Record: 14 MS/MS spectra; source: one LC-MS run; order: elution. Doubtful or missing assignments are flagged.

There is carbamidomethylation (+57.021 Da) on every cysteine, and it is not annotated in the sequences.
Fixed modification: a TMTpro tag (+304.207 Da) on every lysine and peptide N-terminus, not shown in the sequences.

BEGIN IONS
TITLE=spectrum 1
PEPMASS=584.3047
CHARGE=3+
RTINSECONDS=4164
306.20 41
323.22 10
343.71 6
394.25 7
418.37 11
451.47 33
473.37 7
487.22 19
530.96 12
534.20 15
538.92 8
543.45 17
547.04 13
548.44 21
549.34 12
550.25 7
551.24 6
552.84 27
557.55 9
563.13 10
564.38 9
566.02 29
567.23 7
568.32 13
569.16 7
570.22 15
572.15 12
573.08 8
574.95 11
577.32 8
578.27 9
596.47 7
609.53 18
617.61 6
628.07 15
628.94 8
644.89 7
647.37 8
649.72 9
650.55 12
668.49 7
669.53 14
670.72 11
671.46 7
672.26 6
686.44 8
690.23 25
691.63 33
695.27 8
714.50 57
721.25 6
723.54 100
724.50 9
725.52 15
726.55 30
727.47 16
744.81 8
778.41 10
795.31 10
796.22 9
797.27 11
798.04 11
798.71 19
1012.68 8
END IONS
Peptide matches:
1. IMHTDAMIIDMR - 0.99
Precursor mass error: +1.3 ppm | Measured neutral mass: 1749.892 Da | Stretches of unproven order: M2-H3, D5-A6, I9-D10, M11-R12
Annotated peaks: 306.20 y2 | 534.20 y4 | 647.37 y5 | 778.41 y6 | 418.37 b1 | 686.44 b3 | 343.71 b3++ | 394.25 b4++ | 487.22 b6++ | 552.84 b7++ | 609.53 b8++ | 723.54 b10++ | 668.49 b3-H2O | 714.50 b10-H2O++

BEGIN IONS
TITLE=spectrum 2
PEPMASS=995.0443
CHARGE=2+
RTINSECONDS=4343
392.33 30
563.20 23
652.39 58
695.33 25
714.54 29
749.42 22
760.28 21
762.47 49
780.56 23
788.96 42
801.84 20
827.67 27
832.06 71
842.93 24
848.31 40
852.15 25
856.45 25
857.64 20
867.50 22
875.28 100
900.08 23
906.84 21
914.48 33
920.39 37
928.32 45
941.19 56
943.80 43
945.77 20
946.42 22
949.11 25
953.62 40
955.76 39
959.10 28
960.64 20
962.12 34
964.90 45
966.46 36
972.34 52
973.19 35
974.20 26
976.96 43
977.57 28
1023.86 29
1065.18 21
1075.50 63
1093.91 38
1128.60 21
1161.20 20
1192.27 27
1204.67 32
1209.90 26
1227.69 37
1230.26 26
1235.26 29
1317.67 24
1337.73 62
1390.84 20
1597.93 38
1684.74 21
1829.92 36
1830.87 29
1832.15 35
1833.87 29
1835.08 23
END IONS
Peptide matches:
1. SPASDLLSFDSNK - 0.90
Precursor mass error: +1.4 ppm | Measured neutral mass: 1988.074 Da | Stretches of unproven order: P2-D5, L7-S8, F9-D10, S11-K13
Annotated peaks: 652.39 y3 | 914.48 y5 | 1227.69 y8 | 1597.93 y12 | 392.33 b1 | 762.47 b5 | 875.28 b6 | 1075.50 b8 | 1337.73 b10 | 749.42 y4-H2O | 1204.67 b9-H2O | 960.64 a7

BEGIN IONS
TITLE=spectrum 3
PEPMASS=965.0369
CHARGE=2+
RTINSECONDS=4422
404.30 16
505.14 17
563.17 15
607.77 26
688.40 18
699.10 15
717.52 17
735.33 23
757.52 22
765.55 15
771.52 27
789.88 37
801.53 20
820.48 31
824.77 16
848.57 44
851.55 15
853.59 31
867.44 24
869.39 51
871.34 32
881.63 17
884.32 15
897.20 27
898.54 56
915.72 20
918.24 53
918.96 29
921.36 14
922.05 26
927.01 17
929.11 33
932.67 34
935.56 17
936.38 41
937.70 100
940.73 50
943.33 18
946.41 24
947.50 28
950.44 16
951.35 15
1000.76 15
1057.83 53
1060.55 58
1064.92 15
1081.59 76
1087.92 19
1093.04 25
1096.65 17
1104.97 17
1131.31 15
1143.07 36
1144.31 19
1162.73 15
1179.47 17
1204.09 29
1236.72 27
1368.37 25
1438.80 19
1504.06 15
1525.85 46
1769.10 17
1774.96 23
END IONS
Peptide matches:
1. VSPFLPDASMEK - 0.99
Precursor mass error: +0.9 ppm | Measured neutral mass: 1928.059 Da | Stretches of unproven order: P3-F4, P6-D7, A8-K12
Annotated peaks: 869.39 y5 | 1081.59 y7 | 1438.80 y10 | 1525.85 y11 | 404.30 b1 | 735.33 b4 | 848.57 b5 | 1060.55 b7 | 851.55 y5-H2O | 717.52 b4-H2O

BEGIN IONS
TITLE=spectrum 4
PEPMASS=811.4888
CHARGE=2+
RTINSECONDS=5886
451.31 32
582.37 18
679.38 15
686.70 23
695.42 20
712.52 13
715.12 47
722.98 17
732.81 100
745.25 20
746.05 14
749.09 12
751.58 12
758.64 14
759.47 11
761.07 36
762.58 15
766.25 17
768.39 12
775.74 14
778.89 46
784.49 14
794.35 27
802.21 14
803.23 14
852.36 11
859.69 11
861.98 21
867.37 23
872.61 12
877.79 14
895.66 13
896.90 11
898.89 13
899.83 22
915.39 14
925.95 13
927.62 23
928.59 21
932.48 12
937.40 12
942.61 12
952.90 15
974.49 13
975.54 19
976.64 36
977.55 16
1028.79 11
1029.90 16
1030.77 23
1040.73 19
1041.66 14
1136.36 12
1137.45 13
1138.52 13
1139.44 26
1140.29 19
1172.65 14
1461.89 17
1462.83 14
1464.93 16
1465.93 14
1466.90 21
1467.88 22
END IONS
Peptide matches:
1. SFFQLLMK - 0.90
Precursor mass error: +4.4 ppm | Measured neutral mass: 1620.963 Da | Stretches of unproven order: S1-L5
Annotated peaks: 451.31 y1 | 582.37 y2 | 695.42 y3 | 927.62 b5 | 1040.73 b6 | 1041.66 b6 iso1

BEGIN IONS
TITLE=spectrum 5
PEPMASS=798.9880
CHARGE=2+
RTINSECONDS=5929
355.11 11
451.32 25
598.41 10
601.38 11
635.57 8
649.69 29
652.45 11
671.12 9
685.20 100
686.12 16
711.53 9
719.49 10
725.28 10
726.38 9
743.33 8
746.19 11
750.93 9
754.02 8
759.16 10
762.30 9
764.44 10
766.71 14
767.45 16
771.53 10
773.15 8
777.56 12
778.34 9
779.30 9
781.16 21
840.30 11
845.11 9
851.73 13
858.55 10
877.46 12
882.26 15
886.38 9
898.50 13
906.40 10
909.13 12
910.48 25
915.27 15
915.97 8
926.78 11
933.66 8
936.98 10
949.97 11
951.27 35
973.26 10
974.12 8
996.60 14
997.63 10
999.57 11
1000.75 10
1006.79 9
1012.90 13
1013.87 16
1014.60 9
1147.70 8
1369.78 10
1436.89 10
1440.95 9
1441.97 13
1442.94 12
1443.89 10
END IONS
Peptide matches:
1. SSLFFLFK - 0.90
Precursor mass error: +2.6 ppm | Measured neutral mass: 1595.961 Da | Stretches of unproven order: S1-F4, F7-K8
Annotated peaks: 598.41 y2 | 711.53 y3 | 858.55 y4 | 886.38 b5 | 999.57 b6 | 451.32 y1 or a2

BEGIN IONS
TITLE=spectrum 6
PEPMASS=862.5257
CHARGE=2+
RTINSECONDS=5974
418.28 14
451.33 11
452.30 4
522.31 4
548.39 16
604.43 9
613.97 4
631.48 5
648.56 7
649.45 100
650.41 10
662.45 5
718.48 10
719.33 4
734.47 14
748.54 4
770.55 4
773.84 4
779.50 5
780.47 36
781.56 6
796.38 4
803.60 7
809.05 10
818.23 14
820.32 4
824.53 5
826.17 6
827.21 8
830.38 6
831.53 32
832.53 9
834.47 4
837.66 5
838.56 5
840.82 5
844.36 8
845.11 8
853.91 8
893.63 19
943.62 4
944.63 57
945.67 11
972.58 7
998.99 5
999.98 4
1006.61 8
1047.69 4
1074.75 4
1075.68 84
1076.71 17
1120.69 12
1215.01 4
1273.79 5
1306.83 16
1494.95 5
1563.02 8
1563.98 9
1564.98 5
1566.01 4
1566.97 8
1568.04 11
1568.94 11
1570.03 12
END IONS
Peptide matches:
1. LWNLLMPTK - 0.99
Precursor mass error: +1.0 ppm | Measured neutral mass: 1723.037 Da | Stretches of unproven order: P7-T8
Annotated peaks: 451.33 y1 | 649.45 y3 | 780.47 y4 | 893.63 y5 | 1006.61 y6 | 1120.69 y7 | 1306.83 y8 | 418.28 b1 | 604.43 b2 | 718.48 b3 | 831.53 b4 | 944.63 b5 | 1075.68 b6 | 1273.79 b8 | 631.48 y3-H2O | 803.60 a4 | 1047.69 a6 | 452.30 y1 iso1 | 650.41 y3 iso1 | 719.33 b3 iso1 | 781.56 y4 iso1 | 832.53 b4 iso1 | 945.67 b5 iso1 | 1076.71 b6 iso1

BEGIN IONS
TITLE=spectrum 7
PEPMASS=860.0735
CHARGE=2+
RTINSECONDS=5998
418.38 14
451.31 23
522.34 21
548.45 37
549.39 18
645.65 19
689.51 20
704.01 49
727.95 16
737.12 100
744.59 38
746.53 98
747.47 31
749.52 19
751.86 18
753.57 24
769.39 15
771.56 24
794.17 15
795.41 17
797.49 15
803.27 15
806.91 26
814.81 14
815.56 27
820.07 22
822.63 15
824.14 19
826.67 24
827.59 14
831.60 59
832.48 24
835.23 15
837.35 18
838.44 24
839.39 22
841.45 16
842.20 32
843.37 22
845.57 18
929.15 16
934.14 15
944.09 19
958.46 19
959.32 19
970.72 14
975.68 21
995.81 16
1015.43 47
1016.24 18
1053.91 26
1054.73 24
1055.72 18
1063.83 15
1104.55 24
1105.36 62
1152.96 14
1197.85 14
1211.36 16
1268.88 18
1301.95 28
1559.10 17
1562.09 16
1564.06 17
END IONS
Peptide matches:
1. IGLGVILNLAK - 0.90
Precursor mass error: +0.5 ppm | Measured neutral mass: 1718.132 Da | Stretches of unproven order: G2-G4, N8-L9
Annotated peaks: 451.31 y1 | 522.34 y2 | 749.52 y4 | 975.68 y6 | 1301.95 y10 | 418.38 b1 | 645.65 b4 | 744.59 b5 | 970.72 b7 | 1197.85 b9 | 1268.88 b10 | 845.57 y5-NH3

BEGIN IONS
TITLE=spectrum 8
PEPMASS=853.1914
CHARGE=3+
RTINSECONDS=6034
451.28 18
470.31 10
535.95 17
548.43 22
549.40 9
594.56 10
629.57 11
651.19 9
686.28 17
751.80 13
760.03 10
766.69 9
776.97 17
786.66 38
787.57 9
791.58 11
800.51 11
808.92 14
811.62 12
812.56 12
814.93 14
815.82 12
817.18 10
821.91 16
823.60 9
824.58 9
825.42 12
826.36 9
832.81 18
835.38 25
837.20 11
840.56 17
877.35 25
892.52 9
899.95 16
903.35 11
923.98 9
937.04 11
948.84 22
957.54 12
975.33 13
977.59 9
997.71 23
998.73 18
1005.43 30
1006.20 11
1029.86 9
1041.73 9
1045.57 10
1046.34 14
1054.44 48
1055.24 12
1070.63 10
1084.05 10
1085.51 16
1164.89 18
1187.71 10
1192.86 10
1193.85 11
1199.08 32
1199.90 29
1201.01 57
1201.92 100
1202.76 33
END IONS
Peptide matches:
1. YFATTSIVLFLNKK - 0.99
Precursor mass error: +0.9 ppm | Measured neutral mass: 2556.552 Da | Stretches of unproven order: Y1-A3, T4-V8, F10-L11, N12-K13
Annotated peaks: 451.28 y1 | 997.71 y3 | 629.57 y5++ | 686.28 b3 | 1187.71 b8 | 594.56 b8++ | 651.19 b9++ | 1054.44 b13++ | 957.54 b6-H2O | 998.73 y3 iso1

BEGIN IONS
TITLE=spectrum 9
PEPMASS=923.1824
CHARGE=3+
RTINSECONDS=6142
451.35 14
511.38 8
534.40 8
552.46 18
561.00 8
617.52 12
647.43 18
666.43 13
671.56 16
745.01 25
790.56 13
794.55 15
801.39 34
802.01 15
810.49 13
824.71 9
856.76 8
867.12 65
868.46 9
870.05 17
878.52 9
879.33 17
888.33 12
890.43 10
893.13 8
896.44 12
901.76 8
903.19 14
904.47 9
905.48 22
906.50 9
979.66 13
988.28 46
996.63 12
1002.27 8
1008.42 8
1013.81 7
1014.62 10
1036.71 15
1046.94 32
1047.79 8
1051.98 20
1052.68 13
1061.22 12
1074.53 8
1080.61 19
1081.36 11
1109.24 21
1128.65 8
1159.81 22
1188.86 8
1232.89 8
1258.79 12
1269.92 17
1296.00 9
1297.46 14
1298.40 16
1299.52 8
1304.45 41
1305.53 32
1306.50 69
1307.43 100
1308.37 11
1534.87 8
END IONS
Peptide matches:
1. SAAIYNPVIYIMMNKQFR - 0.90
Precursor mass error: +1.6 ppm | Measured neutral mass: 2766.525 Da | Stretches of unproven order: N6-V8, Y10-I11, N14-K15, Q16-F17
Annotated peaks: 996.63 y5 | 1258.79 y7 | 1534.87 y9 | 824.71 y10++ | 1061.22 y14++ | 1188.86 y17++ | 534.40 b3 | 647.43 b4 | 810.49 b5 | 561.00 b8++ | 617.52 b9++ | 1159.81 b15++ | 1297.46 b17++ | 979.66 y13++ or y5-NH3

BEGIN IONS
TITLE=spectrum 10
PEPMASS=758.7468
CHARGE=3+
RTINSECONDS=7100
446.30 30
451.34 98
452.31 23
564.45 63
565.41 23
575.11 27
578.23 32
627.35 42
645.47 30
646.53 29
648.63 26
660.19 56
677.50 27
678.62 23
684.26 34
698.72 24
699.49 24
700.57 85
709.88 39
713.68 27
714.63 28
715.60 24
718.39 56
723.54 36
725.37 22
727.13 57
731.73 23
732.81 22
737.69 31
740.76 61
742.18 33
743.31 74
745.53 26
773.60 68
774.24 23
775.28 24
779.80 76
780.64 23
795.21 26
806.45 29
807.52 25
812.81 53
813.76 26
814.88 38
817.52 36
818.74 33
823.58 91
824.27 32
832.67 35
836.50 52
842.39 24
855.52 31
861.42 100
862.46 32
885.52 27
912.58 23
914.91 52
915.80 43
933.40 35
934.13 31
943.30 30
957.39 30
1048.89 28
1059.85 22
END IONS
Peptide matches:
1. VLQLLLEAFHCAEPSSR - 0.60
2. something unlisted - 0.40
Measured neutral mass: 2273.219 Da
Annotated peaks: 446.30 y4 | 575.11 y5 | 943.30 y8 | 645.47 b3 | 814.88 b11++ | 914.91 b13++

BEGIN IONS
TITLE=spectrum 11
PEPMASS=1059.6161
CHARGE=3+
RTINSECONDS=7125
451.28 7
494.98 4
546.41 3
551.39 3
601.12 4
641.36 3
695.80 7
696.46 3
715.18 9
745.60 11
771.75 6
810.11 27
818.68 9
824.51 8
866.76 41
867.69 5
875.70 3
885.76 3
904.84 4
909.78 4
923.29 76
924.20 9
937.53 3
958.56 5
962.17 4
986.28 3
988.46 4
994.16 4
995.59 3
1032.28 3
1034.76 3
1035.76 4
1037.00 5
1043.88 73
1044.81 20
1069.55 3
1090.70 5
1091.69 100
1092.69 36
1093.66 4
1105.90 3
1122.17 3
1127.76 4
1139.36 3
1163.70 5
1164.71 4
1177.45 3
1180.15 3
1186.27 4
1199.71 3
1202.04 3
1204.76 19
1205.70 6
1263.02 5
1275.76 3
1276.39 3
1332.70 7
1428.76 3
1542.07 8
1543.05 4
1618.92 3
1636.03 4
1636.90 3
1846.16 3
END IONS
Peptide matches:
1. LYDIILQNLVELLQLPGLEEDK - 0.99
Precursor mass error: +0.7 ppm | Measured neutral mass: 3175.826 Da | Stretches of unproven order: L1-D3, N8-V10, P16-G17, E19-D21
Annotated peaks: 451.28 y1 | 824.51 y4 | 937.53 y5 | 1091.69 y7 | 546.41 y7++ | 1204.76 y8 | 1332.70 y9 | 696.46 b3 | 1035.76 b6 | 1163.70 b7 | 745.60 b10++ | 1618.92 b11 | 810.11 b11++ | 866.76 b12++ | 923.29 b13++ | 1043.88 b15++ | 1177.45 b18++ | 1034.76 b15-H2O++ | 1092.69 y7 iso1 | 1164.71 b7 iso1 | 1205.70 y8 iso1

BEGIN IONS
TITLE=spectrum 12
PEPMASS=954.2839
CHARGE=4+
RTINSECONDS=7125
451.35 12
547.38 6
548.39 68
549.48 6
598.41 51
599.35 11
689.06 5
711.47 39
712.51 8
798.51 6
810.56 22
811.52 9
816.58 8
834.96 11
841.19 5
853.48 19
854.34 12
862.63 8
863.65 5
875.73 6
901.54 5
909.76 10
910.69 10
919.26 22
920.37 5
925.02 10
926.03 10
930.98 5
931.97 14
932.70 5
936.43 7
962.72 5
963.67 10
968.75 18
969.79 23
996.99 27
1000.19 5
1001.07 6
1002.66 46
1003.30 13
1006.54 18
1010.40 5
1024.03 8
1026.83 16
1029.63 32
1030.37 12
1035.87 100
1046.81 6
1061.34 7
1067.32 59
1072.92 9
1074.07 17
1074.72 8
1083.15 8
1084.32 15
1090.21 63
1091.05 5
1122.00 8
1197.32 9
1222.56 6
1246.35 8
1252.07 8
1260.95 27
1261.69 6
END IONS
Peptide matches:
1. VADILTQLLQTDDSAEFNLVNNALLSIFK - 0.90
Precursor mass error: +0.1 ppm | Measured neutral mass: 3813.106 Da | Stretches of unproven order: V1-L5, T6-S14, E16-F17, N18-V20, A23-S26
Annotated peaks: 451.35 y1 | 598.41 y2 | 711.47 y3 | 548.39 y7++ | 963.67 y14++ | 816.58 b5 | 909.76 b14++ | 1083.15 b17++ | 1246.35 b20++ | 1074.07 b17-H2O++ | 599.35 y2 iso1 | 712.51 y3 iso1

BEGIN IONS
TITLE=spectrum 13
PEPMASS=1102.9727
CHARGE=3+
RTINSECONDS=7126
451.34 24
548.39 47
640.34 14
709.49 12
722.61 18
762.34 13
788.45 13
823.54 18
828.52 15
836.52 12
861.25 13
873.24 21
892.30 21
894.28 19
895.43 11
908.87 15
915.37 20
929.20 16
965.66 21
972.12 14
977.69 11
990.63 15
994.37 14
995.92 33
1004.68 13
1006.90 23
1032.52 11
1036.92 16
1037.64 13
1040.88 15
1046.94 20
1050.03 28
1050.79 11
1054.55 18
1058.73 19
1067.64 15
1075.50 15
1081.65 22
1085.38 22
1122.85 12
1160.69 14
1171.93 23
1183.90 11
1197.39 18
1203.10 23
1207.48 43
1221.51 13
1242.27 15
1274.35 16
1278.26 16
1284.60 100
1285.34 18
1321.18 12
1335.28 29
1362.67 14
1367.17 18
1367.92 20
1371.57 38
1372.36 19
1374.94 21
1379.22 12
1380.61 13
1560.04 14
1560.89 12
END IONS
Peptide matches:
1. SDQTNILSALLVLLQDSLLATASSPK - 0.90
Precursor mass error: +0.6 ppm | Measured neutral mass: 3305.896 Da | Stretches of unproven order: S1-V12, L13-L19, T21-A22
Annotated peaks: 451.34 y1 | 548.39 y2 | 722.61 y4 | 965.66 y7 | 1560.04 b12 | 1171.93 b19++ | 1207.48 b20++ | 1380.61 b24++ | 1284.60 b22-H2O++ | 1371.57 b24-H2O++ | 1058.73 b17++ or b7-H2O | 1560.89 b12 iso1

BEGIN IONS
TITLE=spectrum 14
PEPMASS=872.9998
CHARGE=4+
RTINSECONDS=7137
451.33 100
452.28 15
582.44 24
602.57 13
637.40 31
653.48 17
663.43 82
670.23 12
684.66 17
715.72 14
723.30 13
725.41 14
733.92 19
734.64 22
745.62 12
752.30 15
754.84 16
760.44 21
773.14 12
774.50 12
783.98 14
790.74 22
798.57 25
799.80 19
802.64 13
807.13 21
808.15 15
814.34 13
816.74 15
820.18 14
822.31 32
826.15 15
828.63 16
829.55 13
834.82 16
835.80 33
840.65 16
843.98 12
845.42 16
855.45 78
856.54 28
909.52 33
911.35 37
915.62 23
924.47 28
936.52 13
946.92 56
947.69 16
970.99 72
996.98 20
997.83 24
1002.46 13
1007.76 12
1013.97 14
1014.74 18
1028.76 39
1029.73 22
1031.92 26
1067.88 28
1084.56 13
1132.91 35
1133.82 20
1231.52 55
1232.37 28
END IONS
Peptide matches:
1. LLDVIGLPELVIQLATSAITEAGDDWK - 0.90
Precursor mass error: +0.7 ppm | Measured neutral mass: 3487.970 Da | Stretches of unproven order: L1-G6, P8-L14, T16-I19, T20-A22, G23-D24
Annotated peaks: 451.33 y1 | 637.40 y2 | 752.30 y3 | 924.47 y5 | 1231.52 y20++ | 915.62 b6 | 1028.76 b7 | 911.35 b14++ | 946.92 b15++ | 1132.91 b19++ | 452.28 y1 iso1 | 1029.73 b7 iso1

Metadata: Sample: Homo sapiens. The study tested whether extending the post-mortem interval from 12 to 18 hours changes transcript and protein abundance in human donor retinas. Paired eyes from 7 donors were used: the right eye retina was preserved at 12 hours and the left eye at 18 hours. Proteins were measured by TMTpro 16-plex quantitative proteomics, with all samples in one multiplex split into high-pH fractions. Recorded for this sample: material: retina (macular punch inferior to fovea); mixed in multiplex: post-mortem interval 12 h and 18 h, 7 donors; fraction: high pH fraction 50% acetonitrile. Protein digestion was performed with trypsin. Setup: Orbitrap Eclipse, CID. Fragment m/z values are accurate only to about 0.5.